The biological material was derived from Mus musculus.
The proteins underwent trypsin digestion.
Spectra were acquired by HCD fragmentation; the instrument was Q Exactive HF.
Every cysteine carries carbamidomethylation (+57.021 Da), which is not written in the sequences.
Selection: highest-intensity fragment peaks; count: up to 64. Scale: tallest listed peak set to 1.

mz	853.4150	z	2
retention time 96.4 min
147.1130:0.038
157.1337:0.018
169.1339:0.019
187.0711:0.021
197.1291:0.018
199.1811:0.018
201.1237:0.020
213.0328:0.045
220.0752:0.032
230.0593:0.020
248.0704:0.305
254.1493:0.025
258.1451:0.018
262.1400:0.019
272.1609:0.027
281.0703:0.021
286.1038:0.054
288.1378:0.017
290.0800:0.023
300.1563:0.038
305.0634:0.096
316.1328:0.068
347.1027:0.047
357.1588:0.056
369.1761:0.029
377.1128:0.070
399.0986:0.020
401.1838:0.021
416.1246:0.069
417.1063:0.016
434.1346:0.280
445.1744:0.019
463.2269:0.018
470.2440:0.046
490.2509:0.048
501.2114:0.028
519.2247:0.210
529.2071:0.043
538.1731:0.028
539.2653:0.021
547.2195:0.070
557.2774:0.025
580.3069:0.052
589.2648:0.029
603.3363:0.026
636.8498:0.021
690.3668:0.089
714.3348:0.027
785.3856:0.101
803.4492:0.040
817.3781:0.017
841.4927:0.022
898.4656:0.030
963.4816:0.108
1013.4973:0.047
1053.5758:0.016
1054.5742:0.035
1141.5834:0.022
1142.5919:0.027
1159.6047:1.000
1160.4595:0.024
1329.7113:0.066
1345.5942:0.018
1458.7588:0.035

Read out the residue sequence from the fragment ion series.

With a charge of 2+, the precursor at m/z 853.4150 amounts to 1704.815 Da as a neutral molecule.

For the y series, read from the C-terminus and start from water plus a proton (19.018):
y1 147.1130: +128.0952 = K
y2 262.1400: +115.0270 = D
y4 490.2509: +228.1109 = possibly D + L/I, or E + V, or M + P
y5 603.3363: +113.0854 = L/I
y6 690.3668: +87.0305 = S
y7 803.4492: +113.0824 = L/I
y8 963.4816: +160.0324 = C(+57.02)
y10 1159.6047: +196.1231 = possibly P + V
y12 1329.7113: +170.1066 = possibly A + V, or G + L/I
y13 1458.7588: +129.0475 = E
Last y ion to MH+: 247.06 = possibly C(+57.02) + S

With a proton (1.007) as the starting point, the b ladder from the N-terminus reads:
b2 248.0704: +247.0631 = possibly C(+57.02) + S
b3 377.1128: +129.0424 = E
b4 434.1346: +57.0218 = G
b5 547.2195: +113.0849 = L/I

These steps get as far as [247.0631 Da]EGL[196.1231 Da]CLSL[228.1109 Da]DK, leaving the gaps open. Mass does not tell L from I, so L stands for either.

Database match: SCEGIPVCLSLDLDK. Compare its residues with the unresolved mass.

SC(cam) accounts for the 247.0631 gap (calc. 247.063).
PV accounts for the 196.1231 gap (calc. 196.121).
DL accounts for the 228.1109 gap (calc. 228.111).
The peptide's calculated mass is 1704.806 Da.

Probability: 99%
Peak labels: y_1 = 147.11, internal PV-28 = 169.13, internal EG = 187.07, internal PV = 197.13, internal LS = 201.12, a_2 = 220.08, b_2-18 = 230.06, b_2 = 248.07, y_2 = 262.14, internal CE = 290.08, internal EGI = 300.16, internal CEG = 347.10, internal PVC = 357.16, b_3 = 377.11, b_4-18 = 416.12, b_4 = 434.13, internal IPVC = 470.24, y_4 = 490.25, a_5 = 519.22, b_5-18 = 529.21, b_5 = 547.22, internal PVCLS = 557.28, y_10^2 = 580.31, y_5 = 603.34, y_11^2 = 636.85, y_6 = 690.37, y_7 = 803.45, y_8 = 963.48, y_10-18 = 1141.58, y_10-18 13C = 1142.59, y_10 = 1159.60, y_12 = 1329.71, y_13 = 1458.76